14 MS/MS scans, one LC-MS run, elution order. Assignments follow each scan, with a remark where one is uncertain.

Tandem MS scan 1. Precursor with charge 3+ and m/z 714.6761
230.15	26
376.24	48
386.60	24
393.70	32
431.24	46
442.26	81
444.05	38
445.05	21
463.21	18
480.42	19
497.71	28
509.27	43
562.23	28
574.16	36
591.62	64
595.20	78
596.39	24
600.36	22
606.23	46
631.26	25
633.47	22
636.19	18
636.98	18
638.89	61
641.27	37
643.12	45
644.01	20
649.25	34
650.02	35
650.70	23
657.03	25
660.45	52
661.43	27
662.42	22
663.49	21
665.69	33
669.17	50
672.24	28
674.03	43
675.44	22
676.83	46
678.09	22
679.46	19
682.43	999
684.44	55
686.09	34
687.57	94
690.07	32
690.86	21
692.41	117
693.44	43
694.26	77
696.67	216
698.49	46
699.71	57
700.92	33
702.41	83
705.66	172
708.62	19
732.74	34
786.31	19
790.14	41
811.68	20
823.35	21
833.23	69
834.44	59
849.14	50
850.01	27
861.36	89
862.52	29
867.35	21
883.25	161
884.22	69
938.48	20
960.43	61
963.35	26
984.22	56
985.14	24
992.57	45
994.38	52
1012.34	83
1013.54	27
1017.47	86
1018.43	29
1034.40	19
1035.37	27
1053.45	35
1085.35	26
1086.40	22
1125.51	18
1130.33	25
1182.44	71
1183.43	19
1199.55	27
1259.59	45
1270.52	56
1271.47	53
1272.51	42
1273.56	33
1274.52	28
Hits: {"(+229.16)-GSAESEAVGIEPHEETDR": "almost certain"}
Assigned peaks:
y7 2+: 442.26
b4: 574.16
y11 2+: 641.27
y5: 649.25
y12 2+: 676.83
y6: 786.31
b7: 861.36
b7 isotope: 862.52
y7: 883.25
y7 isotope: 884.22
b8: 960.43
y8-H2O: 994.38
y8: 1012.34
y8 isotope: 1013.54
b9: 1017.47
b9 isotope: 1018.43
y9: 1125.51
y10: 1182.44
y10 isotope: 1183.43
b11: 1259.59

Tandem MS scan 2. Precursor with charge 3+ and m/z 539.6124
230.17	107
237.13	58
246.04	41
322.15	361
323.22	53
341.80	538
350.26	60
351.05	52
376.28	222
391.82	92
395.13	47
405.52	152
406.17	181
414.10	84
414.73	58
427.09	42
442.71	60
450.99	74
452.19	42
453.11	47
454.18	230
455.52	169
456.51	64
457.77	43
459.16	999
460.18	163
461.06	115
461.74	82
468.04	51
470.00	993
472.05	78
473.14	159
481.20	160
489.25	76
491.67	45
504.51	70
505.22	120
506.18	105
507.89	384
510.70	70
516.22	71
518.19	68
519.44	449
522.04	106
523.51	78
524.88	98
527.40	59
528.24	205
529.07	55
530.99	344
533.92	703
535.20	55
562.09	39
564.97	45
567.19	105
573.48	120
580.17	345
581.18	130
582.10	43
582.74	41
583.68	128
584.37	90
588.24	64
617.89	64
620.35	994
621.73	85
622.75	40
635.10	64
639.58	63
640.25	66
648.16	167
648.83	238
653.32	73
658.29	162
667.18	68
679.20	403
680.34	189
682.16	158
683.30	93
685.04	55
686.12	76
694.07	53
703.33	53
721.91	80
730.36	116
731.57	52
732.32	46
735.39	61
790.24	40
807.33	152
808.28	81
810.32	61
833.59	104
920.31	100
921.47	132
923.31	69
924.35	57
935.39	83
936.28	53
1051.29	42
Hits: {"(+229.16)-SHLDQQVEEFR": "almost certain"}
Assigned peaks:
y2: 322.15
b4 2+: 341.80
b5 2+: 406.17
y3: 450.99
b2: 454.18
b6 2+: 470.00
b7 2+: 519.44
p-H2O 3+: 533.92
b3: 567.19
y4: 580.17
y4 isotope: 581.18
b8 2+: 583.68
b9 2+: 648.16
y5: 679.20
y5 isotope: 680.34
b4: 682.16
b10 2+: 721.91
y6: 807.33
y6 isotope: 808.28
b5: 810.32
y7: 935.39
y7 isotope: 936.28

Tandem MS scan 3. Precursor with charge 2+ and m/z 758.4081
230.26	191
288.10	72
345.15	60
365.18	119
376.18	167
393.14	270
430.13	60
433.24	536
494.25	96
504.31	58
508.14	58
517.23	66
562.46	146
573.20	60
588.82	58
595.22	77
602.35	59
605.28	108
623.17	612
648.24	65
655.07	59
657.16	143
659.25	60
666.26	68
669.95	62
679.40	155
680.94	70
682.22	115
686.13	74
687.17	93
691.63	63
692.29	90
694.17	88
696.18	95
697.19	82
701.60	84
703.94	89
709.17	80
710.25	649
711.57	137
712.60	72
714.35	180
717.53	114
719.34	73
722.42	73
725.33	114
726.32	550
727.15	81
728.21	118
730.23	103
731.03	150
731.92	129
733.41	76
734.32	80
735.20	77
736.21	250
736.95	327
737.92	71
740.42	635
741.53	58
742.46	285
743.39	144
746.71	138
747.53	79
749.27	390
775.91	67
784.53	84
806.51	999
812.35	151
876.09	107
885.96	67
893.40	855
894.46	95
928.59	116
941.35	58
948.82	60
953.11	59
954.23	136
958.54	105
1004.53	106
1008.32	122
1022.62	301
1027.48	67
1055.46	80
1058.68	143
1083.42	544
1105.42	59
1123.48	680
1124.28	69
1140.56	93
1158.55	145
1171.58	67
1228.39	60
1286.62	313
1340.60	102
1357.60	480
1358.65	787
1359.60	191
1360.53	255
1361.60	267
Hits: {"(+229.16)-YTESPFEGK(+229.16)": "almost certain"}
Assigned peaks:
a1: 365.18
y1: 376.18
b1: 393.14
y2: 433.24
b2: 494.25
y8 2+: 562.46
a3: 595.22
b3-H2O: 605.28
b3: 623.17
b4-H2O or y4-NH3: 692.29
b4: 710.25
p-H2O 2+: 749.27
y5: 806.51
y6: 893.40
y6 isotope: 894.46
y7: 1022.62
a7: 1055.46
b7: 1083.42
y8-H2O: 1105.42
y8: 1123.48
y8 isotope: 1124.28
b8: 1140.56

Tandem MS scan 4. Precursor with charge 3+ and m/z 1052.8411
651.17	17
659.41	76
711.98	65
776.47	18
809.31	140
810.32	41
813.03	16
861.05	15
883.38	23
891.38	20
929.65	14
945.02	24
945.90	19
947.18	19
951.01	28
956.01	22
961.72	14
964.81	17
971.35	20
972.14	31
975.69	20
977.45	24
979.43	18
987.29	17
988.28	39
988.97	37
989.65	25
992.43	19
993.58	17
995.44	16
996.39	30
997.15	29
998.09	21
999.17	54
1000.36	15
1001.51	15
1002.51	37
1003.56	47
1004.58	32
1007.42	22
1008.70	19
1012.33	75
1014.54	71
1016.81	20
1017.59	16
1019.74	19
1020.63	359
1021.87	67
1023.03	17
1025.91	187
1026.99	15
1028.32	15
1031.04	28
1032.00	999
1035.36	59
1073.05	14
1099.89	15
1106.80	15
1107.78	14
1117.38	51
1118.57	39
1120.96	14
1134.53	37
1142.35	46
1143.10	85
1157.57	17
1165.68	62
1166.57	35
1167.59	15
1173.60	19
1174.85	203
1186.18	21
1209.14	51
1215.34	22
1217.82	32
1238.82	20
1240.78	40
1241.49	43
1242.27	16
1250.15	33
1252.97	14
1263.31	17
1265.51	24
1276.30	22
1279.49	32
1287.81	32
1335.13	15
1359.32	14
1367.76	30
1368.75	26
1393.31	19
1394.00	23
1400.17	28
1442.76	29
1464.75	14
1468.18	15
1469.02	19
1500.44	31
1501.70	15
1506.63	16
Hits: {"(+229.16)-EGQDQSQDM(+15.99)ELVETRPSGDGTFQK(+229.16)": "almost certain"}
Assigned peaks:
b4: 659.41
y5: 809.31
y5 isotope: 810.32
b7: 1002.51
y16 2+: 1020.63
b19 2+: 1174.85

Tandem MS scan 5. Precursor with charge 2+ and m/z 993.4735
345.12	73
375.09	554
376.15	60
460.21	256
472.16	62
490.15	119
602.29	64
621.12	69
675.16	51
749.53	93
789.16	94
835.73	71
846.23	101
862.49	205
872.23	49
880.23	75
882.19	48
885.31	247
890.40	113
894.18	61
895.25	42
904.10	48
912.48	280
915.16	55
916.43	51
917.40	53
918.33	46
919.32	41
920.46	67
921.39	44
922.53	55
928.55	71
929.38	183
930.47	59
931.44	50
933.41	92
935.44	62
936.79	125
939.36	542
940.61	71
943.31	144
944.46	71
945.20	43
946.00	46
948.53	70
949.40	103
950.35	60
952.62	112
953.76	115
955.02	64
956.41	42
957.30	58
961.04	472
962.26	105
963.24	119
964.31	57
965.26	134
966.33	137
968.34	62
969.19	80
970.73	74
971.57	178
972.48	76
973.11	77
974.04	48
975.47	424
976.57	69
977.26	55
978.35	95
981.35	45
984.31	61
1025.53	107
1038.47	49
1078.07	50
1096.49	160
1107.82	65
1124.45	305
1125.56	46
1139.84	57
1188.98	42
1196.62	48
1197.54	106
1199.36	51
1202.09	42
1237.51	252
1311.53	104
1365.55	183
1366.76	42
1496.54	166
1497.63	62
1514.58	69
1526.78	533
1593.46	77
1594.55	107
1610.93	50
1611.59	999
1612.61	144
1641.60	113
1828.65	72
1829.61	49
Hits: {"(+229.16)-DDSQNTAYLQMDSLR": "almost certain"}
Assigned peaks:
b1: 345.12
y3: 375.09
y3 isotope: 376.15
b2: 460.21
y4-H2O: 472.16
y4: 490.15
y5: 621.12
b4: 675.16
y6: 749.53
b5: 789.16
y7: 862.49
b6-H2O: 872.23
b6: 890.40
a7: 933.41
b7-H2O: 943.31
y8: 1025.53
y9: 1096.49
b8: 1124.45
b8 isotope: 1125.56
y10: 1197.54
b9: 1237.51
y11: 1311.53
b10: 1365.55
b11: 1496.54
b11 isotope: 1497.63
y13: 1526.78
b12-NH3: 1594.55
b12: 1611.59
b12 isotope: 1612.61
y14: 1641.60

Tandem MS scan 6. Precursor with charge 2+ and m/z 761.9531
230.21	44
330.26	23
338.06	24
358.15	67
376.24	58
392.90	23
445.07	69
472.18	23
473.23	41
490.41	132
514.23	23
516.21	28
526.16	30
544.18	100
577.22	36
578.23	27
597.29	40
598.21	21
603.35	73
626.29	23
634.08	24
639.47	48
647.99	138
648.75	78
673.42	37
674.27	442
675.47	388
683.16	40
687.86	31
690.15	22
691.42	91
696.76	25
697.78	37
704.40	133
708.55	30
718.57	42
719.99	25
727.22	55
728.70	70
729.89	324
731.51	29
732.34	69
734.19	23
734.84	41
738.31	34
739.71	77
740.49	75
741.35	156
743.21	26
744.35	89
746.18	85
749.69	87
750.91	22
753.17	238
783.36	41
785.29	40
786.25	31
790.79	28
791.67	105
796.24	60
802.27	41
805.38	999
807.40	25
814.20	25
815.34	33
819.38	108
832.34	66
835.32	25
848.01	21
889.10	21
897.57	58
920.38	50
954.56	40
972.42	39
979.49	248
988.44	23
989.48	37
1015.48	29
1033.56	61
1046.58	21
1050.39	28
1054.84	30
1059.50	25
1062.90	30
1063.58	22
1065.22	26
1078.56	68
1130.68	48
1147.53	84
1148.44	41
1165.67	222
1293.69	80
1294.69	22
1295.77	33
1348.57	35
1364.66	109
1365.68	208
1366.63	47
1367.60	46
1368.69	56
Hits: {"(+229.16)-QSVFQTLNK(+229.16)": "almost certain"}
Assigned peaks:
a1: 330.26
b1: 358.15
y1: 376.24
y2-NH3: 473.23
y2 or y6 2+: 490.41
a3: 516.21
b3: 544.18
y3: 603.35
b4-H2O: 673.42
b4-NH3: 674.27
b4: 691.42
y4: 704.40
p-H2O 2+: 753.17
b5: 819.38
b6: 920.38
y6: 979.49
b7-H2O: 1015.48
b7: 1033.56
y7: 1078.56
b8: 1147.53
b8 isotope: 1148.44
y8: 1165.67

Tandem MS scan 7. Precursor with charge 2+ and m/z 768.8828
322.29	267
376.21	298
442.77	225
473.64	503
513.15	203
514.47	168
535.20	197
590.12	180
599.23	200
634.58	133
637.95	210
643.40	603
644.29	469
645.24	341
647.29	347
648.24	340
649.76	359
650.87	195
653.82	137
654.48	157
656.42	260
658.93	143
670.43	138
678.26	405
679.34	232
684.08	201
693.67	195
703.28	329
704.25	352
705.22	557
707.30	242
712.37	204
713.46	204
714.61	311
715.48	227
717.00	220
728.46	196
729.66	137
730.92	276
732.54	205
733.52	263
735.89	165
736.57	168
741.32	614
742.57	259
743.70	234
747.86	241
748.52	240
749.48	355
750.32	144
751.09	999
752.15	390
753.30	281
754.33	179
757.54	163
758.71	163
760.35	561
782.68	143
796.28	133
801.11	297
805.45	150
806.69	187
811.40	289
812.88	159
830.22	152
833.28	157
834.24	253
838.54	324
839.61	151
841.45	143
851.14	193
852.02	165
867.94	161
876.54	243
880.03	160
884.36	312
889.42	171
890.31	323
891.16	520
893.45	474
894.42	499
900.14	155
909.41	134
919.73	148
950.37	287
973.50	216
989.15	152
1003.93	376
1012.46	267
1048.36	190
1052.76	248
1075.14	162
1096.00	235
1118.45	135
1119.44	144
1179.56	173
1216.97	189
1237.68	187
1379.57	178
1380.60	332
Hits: {"(+229.16)-EMVDADVELMR": "highly likely"}
Assigned peaks:
y5: 647.29
b4: 704.25
y7: 833.28
b6: 890.31
b8: 1118.45

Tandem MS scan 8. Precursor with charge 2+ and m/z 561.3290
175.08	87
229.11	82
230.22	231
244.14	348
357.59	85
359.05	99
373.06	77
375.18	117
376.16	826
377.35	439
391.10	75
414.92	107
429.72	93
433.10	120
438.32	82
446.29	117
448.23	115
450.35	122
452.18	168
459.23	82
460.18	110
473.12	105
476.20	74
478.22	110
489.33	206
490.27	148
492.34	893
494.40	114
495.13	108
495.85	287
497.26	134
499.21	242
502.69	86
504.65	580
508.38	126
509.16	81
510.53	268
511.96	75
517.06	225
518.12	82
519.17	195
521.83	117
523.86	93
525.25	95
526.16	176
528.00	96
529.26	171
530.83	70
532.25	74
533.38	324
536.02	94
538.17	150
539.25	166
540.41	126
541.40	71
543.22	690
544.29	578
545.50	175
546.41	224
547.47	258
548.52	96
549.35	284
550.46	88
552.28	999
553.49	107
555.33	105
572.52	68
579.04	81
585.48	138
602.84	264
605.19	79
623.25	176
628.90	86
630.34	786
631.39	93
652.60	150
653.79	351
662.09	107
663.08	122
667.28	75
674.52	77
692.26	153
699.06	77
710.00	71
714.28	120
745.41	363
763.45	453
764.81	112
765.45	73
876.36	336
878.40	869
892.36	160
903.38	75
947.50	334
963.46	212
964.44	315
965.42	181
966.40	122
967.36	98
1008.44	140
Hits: {"(+229.16)-FDLSALAR": "almost certain"}
Assigned peaks:
y1: 175.08
y2-NH3: 229.11
y3: 359.05
y7 2+: 373.06
b2: 492.34
p-H2O 2+: 552.28
b3: 605.19
y6: 630.34
y6 isotope: 631.39
b4-H2O: 674.52
b4: 692.26
y7: 745.41
b5: 763.45
b6: 876.36
b7: 947.50

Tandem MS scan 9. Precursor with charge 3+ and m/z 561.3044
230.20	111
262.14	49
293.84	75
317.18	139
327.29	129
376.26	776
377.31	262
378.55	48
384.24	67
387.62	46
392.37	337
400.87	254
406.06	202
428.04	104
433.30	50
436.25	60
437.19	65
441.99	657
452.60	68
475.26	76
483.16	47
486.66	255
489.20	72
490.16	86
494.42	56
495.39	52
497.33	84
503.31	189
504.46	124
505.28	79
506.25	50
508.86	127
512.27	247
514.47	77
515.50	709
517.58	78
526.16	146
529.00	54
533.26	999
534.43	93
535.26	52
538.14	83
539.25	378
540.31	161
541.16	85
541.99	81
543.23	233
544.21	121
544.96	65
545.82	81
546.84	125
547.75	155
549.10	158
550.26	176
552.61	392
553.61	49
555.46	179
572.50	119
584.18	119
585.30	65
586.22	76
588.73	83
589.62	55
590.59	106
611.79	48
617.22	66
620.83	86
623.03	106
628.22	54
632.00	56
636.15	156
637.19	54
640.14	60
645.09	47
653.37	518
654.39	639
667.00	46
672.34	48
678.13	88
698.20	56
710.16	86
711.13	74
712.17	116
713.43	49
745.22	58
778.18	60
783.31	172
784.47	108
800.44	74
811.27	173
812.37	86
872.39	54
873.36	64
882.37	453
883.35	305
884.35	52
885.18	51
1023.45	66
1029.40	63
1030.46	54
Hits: {"(+229.16)-YGFDVAFNYK(+229.16)": "almost certain"}
Assigned peaks:
y3 2+: 327.29
y1: 376.26
y1 isotope: 377.31
y4 2+: 400.87
b5 2+: 406.06
y5 2+: 436.25
b6 2+: 441.99
b7 2+: 515.50
y2: 539.25
y2 isotope: 540.31
y7 2+: 543.23
p-H2O 3+: 555.46
b8 2+: 572.50
y3: 653.37
b4: 712.17
y4: 800.44
b5: 811.27
b5 isotope: 812.37
b6: 882.37
b6 isotope: 883.35
b7: 1029.40

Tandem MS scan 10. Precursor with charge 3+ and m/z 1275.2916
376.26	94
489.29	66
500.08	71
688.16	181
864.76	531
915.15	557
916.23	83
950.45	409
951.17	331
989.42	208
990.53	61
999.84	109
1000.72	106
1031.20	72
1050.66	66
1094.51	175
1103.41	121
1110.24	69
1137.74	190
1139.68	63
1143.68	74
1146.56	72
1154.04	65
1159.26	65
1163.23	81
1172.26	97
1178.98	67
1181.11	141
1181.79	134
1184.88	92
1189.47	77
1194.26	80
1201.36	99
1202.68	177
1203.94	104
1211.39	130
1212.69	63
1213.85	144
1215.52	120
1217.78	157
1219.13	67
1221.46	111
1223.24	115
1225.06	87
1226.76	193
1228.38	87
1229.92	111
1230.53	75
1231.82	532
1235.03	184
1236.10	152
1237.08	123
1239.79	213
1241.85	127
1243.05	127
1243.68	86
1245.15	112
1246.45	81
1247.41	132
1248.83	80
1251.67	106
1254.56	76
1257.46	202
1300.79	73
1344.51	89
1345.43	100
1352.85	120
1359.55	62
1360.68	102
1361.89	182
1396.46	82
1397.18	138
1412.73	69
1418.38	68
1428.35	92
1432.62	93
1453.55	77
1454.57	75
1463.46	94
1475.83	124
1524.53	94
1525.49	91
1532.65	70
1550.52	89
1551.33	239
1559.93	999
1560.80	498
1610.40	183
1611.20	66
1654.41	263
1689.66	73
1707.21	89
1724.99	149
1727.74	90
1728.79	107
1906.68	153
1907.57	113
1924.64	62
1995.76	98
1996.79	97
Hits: {"(+42.01)-MEGSASTPASAASTATSSSTVATPASLEQLNEEQIK(+229.16)": "almost certain"}
Assigned peaks:
y1: 376.26
y2: 489.29
y13 2+: 864.76
y14 2+: 915.15
y15 2+: 950.45
y6 or b22-H2O 2+: 989.42
y17 2+: 1050.66
y18 2+: 1094.51
b12: 1103.41
y19 2+: 1137.74
y20 2+: 1181.11
y8-H2O: 1212.69
y8: 1230.53
y21 2+: 1231.82
y9: 1359.55
y25 2+: 1397.18
b30 2+: 1418.38
y26 2+: 1432.62
b17-H2O: 1532.65
b17: 1550.52
y11: 1559.93
y11 isotope: 1560.80
y30 2+: 1610.40
y32 2+: 1689.66
b35 2+ or b19: 1724.99
b22: 1995.76
b22 isotope: 1996.79

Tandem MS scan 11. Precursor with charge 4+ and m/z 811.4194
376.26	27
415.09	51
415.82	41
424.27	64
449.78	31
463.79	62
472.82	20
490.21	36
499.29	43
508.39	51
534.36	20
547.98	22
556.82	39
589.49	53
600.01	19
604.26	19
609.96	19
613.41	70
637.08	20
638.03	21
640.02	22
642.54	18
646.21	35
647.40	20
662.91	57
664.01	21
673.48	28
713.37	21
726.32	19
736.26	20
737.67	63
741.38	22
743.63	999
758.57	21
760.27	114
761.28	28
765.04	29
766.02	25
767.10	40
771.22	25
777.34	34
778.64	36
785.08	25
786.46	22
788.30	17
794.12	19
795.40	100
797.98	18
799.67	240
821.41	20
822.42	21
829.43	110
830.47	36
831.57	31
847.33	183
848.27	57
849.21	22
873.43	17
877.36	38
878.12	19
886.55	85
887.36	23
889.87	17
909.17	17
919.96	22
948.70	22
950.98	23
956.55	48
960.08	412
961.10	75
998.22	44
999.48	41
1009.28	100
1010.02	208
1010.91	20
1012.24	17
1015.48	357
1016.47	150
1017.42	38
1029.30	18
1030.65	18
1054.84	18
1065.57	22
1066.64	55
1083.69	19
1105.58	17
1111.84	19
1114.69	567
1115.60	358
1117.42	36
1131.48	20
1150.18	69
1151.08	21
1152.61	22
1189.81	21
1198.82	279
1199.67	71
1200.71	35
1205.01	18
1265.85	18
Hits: {"(+229.16)-IFVGNSPAPIVFENTDLHSYVVMNHGR": "almost certain"}
Assigned peaks:
b2: 490.21
b4: 646.21
y6: 713.37
y19 3+: 743.63
b5: 760.27
b5 isotope: 761.28
y7-NH3: 795.40
y21 3+: 799.67
b6-H2O: 829.43
b6-H2O isotope: 830.47
b6: 847.33
b6 isotope: 848.27
y15 2+: 886.55
y16 2+: 960.08
y17 2+: 1009.28
b8: 1015.48
b8 isotope: 1016.47
y19 2+: 1114.69
y21 2+: 1198.82

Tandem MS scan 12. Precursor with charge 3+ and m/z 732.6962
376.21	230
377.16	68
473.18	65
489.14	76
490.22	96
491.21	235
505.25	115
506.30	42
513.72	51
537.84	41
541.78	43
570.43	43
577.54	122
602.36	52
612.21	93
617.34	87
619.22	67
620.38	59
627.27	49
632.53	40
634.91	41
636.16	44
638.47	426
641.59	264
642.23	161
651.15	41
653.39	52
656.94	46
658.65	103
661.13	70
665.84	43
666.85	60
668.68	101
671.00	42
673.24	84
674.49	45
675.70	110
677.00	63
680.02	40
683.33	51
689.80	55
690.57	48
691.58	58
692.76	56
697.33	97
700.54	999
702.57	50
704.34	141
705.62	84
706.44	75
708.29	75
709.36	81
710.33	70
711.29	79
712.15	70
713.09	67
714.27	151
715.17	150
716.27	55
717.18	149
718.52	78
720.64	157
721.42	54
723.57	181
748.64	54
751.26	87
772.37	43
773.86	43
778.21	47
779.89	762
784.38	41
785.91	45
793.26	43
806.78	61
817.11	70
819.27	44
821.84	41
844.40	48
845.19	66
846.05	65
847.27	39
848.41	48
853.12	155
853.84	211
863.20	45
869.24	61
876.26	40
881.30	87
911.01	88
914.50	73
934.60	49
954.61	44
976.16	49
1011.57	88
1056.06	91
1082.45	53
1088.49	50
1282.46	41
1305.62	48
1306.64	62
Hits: {"(+229.16)-M(+15.99)GAPEYGMAEYLFDK(+229.16)": "about even", "(+229.16)-MGAPEYGM(+15.99)AEYLFDK(+229.16)": "about even"}
Assigned peaks for the leading candidate:
y1: 376.21
y2: 491.21
b3: 505.25
b3 isotope: 506.30
b9 2+: 577.54
b4: 602.36
y3: 638.47
b10 2+: 641.59
b11-H2O 2+ or b5-NH3: 714.27
b11 2+: 723.57
y4: 751.26
b12 2+: 779.89
b13 2+: 853.84
y5: 914.50
b8: 1082.45
b10: 1282.46

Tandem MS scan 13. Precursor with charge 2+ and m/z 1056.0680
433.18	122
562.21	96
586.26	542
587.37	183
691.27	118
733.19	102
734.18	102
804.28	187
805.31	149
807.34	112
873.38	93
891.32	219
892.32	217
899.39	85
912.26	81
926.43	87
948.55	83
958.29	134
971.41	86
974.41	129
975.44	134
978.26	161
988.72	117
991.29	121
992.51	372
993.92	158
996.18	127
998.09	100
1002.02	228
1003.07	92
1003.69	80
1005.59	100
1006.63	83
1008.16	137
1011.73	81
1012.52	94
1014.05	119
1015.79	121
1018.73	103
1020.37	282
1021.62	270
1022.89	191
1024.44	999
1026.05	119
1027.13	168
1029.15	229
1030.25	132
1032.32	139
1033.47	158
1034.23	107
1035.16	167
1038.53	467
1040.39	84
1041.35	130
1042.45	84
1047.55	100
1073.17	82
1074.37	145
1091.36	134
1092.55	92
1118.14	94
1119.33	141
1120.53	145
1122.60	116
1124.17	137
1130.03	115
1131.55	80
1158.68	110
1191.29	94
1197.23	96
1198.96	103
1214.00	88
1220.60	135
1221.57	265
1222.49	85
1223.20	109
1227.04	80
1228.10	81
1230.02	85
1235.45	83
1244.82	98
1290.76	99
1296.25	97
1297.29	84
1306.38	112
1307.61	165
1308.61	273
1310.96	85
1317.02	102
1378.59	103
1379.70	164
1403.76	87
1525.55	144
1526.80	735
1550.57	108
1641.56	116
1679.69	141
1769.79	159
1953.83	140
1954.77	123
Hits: {"(+229.16)-LQDFASTVESLEEGK(+229.16)": "almost certain"}
Assigned peaks:
y2: 433.18
y3: 562.21
b3: 586.26
b3 isotope: 587.37
y4: 691.27
b4: 733.19
y5 or b5: 804.28
y6-H2O or b6-H2O: 873.38
y6 or b6: 891.32
b7-H2O: 974.41
b7-NH3: 975.44
b7: 992.51
y7: 1020.37
b8-NH3: 1074.37
b8: 1091.36
b8 isotope: 1092.55
y8: 1119.33
y9: 1220.60
y10 or b10: 1307.61
y11: 1378.59
y12: 1525.55

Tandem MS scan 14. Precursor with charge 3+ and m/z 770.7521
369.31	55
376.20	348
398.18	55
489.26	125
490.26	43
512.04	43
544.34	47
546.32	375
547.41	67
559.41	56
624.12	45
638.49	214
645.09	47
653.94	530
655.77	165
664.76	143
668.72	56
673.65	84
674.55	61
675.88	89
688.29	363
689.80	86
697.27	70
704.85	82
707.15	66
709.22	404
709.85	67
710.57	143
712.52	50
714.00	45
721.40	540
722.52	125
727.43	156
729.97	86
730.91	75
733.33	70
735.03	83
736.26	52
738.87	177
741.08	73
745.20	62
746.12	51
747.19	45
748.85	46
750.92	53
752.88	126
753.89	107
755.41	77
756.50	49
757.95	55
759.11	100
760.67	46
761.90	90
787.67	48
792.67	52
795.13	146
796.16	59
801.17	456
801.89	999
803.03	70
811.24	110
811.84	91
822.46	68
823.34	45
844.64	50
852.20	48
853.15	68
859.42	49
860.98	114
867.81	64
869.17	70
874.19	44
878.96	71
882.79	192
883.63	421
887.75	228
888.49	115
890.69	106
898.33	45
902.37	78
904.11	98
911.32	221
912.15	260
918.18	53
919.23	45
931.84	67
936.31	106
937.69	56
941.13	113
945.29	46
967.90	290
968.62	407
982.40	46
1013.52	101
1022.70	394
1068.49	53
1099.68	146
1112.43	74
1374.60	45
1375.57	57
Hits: {"(+229.16)-SFEYIQDYVNIYGLK(+229.16)": "highly likely"}
Assigned peaks:
y1: 376.20
y2: 489.26
y2 isotope: 490.26
y3: 546.32
y3 isotope: 547.41
b8 2+: 638.49
b9 2+: 688.29
y4: 709.22
y10 2+: 721.40
b11 2+: 801.89
y5: 822.46
y5 isotope: 823.34
y12 2+: 859.42
b12 2+: 882.79
b13 2+: 911.32
y6: 936.31
b14 2+: 967.90
b7: 1112.43
b9: 1374.60

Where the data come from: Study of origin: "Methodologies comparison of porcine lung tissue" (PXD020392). The analysed material came from Sus scrofa domesticus. The study compares lung proteomes of control pigs and pigs that breathed hydrogen sulfide, using this as a test case for MS2, SPS-MS3 and real-time-search MS3 acquisition of TMT-labelled peptides. All conditions are pooled in one TMT 11-plex, so each run holds a mix of control and H2S samples and differs only in acquisition method. Recorded for this sample: material: lung tissue; tmt mix: control and hydrogen sulfide inhalation lung samples; fraction: fraction 4. Peptides were produced with trypsin as the protease. How were the spectra acquired? On Orbitrap Fusion Lumos, using CID. Fragment masses are of low resolution, good to about 0.5 m/z.